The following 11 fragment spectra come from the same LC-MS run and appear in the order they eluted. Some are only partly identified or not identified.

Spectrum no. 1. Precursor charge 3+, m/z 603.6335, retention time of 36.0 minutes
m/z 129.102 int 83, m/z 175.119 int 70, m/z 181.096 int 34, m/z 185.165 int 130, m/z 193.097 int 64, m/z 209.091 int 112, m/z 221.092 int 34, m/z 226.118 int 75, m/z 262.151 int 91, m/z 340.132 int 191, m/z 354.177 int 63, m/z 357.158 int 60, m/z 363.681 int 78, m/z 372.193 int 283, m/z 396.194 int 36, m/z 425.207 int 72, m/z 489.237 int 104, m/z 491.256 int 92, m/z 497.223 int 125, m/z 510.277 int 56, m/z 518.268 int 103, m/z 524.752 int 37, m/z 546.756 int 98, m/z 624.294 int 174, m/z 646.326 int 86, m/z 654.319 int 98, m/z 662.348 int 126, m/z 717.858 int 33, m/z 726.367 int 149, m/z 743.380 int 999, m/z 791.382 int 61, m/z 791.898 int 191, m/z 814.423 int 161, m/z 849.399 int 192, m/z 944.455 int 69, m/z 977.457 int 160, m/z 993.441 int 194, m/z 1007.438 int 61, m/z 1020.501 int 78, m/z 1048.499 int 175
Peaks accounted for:
* 175.12 = y1+ +R
* 262.15 = y2+ +S
* 518.27 = y4+ +QQ
* 646.33 = y5+ +Q
* 743.38 = y6+ +P
* 372.19 = y6++
* 814.42 = y7+ +A
* 662.35 = y11++
* 791.90 = y13++ +MQ
* 363.68 = y6-NH3++
* 717.86 = y12-NH3++
* 209.09 = b2-H2O+
* 340.13 = b3-H2O+
* 624.29 = b5-H2O+
* 849.40 = b7-H2O+
* 425.21 = b7-H2O++
* 977.46 = b8-H2O+
* 489.24 = b8-H2O++
* 1048.50 = b9-H2O+
* 524.75 = b9-H2O++
* 226.12 = int(PQ)
* 354.18 = int(PQQ)
* 357.16 = int(PMQ)
* 510.28 = int(QRPQ)
Leading candidate: EPMQRPQQAPQQQSR
Match confidence: 90%
Modified residues: none; Order not shown by the fragments: E1-P2, M3-Q4, R5-Q8

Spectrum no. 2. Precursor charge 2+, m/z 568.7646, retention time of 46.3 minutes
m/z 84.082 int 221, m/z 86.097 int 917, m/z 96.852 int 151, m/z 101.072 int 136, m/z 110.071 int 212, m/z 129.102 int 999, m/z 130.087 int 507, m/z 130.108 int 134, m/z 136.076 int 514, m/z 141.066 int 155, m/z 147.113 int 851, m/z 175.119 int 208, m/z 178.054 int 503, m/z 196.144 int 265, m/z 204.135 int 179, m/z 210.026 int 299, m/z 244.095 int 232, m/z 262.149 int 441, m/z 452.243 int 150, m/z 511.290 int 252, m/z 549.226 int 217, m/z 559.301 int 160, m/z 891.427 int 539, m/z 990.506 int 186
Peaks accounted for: nothing assigned
Leading candidate: no peptide assigned

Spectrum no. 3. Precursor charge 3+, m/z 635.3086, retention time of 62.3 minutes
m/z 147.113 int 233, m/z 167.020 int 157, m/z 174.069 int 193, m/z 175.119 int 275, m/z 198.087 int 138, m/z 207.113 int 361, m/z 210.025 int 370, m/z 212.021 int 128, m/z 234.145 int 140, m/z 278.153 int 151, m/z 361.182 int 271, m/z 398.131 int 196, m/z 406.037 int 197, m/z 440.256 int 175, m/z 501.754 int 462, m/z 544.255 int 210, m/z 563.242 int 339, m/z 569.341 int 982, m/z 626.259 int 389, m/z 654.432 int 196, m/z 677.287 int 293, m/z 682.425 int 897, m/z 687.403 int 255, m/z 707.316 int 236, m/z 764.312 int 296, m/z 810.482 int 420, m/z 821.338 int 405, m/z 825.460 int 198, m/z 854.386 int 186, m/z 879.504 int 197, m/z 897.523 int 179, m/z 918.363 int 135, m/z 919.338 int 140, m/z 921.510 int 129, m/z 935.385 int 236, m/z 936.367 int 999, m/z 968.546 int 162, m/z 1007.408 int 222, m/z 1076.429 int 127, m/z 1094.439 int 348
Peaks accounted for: nothing assigned
Leading candidate: unknown
Some peaks fit a peptide that may have been co-isolated: IRDLALQSANGSNSDADR/3 at m/z 634.98, with y1+ 175.12, y3+ 361.18, y5+ 563.24, b5+ 569.34, y6+ 677.29, b6+ 682.43, y7+ 764.31, b7+ 810.48, y8+ 821.34, y9+ 935.39, b9+ 968.55

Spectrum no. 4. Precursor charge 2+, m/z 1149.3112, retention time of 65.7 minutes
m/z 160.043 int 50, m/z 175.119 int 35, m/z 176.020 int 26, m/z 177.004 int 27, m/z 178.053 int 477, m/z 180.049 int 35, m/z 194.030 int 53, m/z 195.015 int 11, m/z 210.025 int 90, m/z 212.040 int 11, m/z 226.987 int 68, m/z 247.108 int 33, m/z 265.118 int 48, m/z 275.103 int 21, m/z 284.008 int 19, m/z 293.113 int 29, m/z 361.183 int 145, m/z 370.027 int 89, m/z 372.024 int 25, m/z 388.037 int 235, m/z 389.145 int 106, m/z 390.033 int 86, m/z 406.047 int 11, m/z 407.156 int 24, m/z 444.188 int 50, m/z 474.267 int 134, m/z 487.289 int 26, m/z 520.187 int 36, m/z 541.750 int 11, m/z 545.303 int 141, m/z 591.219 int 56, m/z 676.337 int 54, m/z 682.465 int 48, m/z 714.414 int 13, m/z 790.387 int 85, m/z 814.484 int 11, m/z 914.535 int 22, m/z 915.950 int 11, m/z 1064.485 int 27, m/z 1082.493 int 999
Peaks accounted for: nothing assigned
Leading candidate: unknown

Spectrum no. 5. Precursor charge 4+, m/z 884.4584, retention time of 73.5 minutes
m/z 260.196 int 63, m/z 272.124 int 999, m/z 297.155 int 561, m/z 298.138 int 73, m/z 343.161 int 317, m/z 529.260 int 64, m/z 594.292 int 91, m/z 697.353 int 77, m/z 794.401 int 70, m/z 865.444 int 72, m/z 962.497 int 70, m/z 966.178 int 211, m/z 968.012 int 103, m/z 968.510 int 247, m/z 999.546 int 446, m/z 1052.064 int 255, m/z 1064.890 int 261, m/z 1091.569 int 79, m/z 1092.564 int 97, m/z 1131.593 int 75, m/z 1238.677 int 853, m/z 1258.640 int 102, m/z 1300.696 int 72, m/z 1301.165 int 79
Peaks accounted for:
* 260.20 = y2+ +IK
* 999.55 = y10+
* 1238.68 = y13+ +PAA
* 968.01 = y20++
* 1052.06 = y22++ +PA
* 966.18 = y30+++
* 1064.89 = y33+++ +PAQ
* 272.12 = b3+ +AEA
* 343.16 = b4+ +A
* 297.16 = int(PAQ)
* 298.14 = int(PEA)
* 529.26 = int(PSESK)
* 594.29 = int(PAQPEA)
Leading candidate: AEAAPAQPEAPKAEAPAPAPSESKPAAPAAASVQDIK
Match confidence: 60%
Close rivals: other (40%)

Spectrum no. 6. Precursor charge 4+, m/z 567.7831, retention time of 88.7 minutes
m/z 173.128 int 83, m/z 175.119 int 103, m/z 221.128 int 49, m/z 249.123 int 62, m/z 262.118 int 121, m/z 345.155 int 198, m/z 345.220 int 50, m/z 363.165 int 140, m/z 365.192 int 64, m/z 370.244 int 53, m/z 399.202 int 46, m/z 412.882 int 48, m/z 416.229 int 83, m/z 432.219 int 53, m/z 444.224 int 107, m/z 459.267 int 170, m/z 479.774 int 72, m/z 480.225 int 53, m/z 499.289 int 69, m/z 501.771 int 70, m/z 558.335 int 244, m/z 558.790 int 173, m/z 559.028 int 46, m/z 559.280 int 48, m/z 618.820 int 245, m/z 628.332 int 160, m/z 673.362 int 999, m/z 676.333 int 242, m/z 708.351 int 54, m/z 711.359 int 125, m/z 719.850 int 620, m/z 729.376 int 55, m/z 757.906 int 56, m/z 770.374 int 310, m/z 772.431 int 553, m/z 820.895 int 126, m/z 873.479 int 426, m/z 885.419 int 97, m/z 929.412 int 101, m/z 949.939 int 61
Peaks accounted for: nothing assigned
Leading candidate: none found

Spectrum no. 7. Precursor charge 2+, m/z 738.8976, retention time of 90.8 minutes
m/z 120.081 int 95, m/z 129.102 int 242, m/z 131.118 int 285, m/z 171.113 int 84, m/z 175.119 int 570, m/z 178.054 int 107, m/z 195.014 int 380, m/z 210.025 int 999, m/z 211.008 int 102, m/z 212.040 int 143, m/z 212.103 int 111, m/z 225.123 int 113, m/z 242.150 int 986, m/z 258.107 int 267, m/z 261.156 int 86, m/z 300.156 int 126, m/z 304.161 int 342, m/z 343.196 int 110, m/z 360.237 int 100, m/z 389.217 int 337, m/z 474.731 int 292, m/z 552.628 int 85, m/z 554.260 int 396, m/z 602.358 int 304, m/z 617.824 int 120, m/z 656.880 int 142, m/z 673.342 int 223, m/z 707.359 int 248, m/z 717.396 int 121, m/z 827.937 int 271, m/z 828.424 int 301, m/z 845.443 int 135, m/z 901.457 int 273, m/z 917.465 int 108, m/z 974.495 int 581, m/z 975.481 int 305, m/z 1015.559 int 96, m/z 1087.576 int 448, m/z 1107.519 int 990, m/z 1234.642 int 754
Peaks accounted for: nothing assigned
Leading candidate: unknown

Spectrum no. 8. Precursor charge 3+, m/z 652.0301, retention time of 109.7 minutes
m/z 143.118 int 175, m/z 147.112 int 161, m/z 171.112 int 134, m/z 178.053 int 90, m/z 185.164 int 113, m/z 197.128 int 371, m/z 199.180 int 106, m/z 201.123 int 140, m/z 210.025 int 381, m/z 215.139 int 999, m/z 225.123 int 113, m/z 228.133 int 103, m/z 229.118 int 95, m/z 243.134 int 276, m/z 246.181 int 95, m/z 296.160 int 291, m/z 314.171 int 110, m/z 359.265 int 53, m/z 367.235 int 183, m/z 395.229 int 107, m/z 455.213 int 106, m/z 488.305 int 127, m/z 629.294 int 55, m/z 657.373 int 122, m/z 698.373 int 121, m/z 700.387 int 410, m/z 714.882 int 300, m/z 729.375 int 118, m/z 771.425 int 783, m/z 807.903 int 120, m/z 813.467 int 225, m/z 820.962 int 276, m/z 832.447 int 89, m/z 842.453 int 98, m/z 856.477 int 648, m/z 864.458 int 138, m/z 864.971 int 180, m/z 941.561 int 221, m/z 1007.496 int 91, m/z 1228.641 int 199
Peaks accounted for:
* 147.11 = y1+ +K
* 700.39 = y11++
* 820.96 = y14++ +LAG
* 856.48 = y15++ +A
* 243.13 = b2+ +EL
* 314.17 = b3+ +A
* 201.12 = y2-NH3+
* 225.12 = b2-H2O+
* 296.16 = b3-H2O+
* 215.14 = a2+
Leading candidate: ELALAGREPALC(+57.02)RWLAK
Match confidence: 65%
Close rivals: other (35%)

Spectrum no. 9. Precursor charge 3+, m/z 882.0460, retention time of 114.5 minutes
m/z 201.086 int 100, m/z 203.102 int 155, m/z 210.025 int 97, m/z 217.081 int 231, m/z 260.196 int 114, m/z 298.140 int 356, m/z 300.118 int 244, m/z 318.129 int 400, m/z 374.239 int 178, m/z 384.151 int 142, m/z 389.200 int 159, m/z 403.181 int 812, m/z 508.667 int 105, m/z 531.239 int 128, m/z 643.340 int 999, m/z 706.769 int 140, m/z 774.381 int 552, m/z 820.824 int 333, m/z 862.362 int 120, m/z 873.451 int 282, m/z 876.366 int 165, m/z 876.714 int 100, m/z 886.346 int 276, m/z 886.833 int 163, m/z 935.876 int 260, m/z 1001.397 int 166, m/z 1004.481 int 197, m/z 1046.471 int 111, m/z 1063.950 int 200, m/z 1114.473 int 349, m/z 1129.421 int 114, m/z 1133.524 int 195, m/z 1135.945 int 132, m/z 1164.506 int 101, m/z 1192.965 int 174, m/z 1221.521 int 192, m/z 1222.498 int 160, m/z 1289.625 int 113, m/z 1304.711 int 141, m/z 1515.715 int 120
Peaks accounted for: nothing assigned
Leading candidate: unassigned

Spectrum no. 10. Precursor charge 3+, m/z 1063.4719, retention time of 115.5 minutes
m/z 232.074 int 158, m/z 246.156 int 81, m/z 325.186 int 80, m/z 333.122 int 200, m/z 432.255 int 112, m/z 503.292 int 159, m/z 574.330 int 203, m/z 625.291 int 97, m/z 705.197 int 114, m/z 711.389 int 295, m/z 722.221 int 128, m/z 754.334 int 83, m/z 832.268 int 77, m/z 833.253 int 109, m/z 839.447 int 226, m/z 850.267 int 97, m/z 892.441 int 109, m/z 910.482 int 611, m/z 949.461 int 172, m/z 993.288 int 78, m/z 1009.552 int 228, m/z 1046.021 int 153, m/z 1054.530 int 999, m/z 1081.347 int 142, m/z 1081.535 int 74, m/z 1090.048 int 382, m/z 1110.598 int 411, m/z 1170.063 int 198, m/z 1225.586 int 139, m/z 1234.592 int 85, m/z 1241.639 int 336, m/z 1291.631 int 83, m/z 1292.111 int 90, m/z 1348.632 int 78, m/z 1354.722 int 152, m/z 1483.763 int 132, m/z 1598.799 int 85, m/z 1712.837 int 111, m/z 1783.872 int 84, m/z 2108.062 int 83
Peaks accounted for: nothing assigned
Leading candidate: no reliable match

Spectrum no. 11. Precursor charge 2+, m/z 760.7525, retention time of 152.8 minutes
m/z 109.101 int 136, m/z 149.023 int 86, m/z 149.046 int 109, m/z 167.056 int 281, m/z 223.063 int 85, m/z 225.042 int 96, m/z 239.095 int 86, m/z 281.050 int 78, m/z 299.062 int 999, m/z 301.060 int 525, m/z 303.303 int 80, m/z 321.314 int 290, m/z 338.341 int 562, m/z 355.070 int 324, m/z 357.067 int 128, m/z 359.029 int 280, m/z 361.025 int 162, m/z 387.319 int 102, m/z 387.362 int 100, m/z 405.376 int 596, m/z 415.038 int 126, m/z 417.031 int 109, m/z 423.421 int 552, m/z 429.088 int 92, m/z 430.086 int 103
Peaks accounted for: nothing assigned
Leading candidate: no peptide assigned

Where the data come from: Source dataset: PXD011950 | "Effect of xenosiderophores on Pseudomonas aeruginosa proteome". This one is from Pseudomonas aeruginosa PAO1. Conditions of this sample: strain: PAO1; material: cell lysate; medium: iron-starvation medium. The proteins were cleaved with trypsin. Spectra from Q Exactive.